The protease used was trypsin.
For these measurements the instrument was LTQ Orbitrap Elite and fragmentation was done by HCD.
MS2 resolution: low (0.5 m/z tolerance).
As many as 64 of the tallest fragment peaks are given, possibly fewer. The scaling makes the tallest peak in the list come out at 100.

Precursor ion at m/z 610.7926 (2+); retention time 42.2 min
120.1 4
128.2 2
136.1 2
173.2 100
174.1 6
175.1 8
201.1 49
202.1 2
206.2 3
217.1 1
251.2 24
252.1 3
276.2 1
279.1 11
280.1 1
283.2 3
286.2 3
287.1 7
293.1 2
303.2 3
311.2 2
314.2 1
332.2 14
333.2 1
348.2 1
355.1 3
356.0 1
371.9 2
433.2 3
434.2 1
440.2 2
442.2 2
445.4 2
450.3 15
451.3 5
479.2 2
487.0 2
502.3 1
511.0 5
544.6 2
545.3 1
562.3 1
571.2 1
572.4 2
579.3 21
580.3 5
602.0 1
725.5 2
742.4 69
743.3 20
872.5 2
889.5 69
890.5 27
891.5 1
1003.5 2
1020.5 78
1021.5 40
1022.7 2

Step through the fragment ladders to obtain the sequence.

Neutral precursor mass: 1219.571 Da, from m/z 610.7926 at charge 2+.

Reading the y ions from the C-terminus, with water plus a proton (19.018) as the start:
y1 175.1: +156.1 = R
y2 303.2: +128.1 = K/Q
y3 450.3: +147.1 = F
y4 579.3: +129.0 = E
y5 742.4: +163.1 = Y
y6 889.5: +147.1 = F
y7 1020.5: +131.0 = M
From: last y ion; to: whole peptide (MH+); difference: 200.1 = a gap that may be A + E, or C + P, or L/I + S, or T + V (this step gives no order)

The b series is read from the N-terminus and starts from a proton (1.007):
b2 201.1: +200.1 = a gap that may be A + E, or C + P, or L/I + S, or T + V (this step gives no order)
b3 332.2: +131.1 = M
b4 479.2: +147.0 = F

What the steps support is {200.1}MFYEF(K/Q)R; they leave the rest open.

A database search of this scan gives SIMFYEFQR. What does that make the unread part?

200.1: SI, 200.116 by calculation
The whole peptide comes to 1219.570 Da, against 1219.571 measured.

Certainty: 99%
Interpreted peaks: 120.1 is imm(F) | 136.1 is imm(Y) | 173.2 is a2 | 175.1 is y1 | 201.1 is b2 | 286.2 is y2-NH3 | 303.2 is y2 | 332.2 is b3 | 433.2 is y3-NH3 | 434.2 is y3-NH3+i | 450.3 is y3 | 479.2 is b4 | 511.0 is y7^2 | 579.3 is y4 | 580.3 is y4+i | 725.5 is y5-NH3 | 742.4 is y5 | 743.3 is y5+i | 872.5 is y6-NH3 | 889.5 is y6 | 890.5 is y6+i | 1003.5 is y7-NH3 | 1020.5 is y7 | 1021.5 is y7+i